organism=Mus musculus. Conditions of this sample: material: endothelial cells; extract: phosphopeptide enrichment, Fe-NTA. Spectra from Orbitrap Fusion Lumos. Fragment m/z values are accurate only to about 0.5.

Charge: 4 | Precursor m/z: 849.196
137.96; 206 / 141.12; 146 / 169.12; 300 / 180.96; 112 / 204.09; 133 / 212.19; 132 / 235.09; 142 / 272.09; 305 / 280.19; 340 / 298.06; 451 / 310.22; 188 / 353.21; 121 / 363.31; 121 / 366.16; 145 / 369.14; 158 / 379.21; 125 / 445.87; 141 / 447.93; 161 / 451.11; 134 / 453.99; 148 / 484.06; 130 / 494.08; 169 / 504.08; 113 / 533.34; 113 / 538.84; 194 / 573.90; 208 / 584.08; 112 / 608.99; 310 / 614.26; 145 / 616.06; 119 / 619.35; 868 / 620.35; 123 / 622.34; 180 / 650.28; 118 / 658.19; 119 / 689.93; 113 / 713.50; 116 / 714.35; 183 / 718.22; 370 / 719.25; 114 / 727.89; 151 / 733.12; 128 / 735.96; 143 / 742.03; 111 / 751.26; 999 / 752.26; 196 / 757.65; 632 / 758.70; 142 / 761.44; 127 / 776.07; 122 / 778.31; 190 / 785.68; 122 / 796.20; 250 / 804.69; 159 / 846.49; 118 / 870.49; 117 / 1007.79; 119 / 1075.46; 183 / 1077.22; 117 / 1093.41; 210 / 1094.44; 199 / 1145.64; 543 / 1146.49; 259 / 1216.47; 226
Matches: no peptide assigned
Measured neutral mass: 3392.755 Da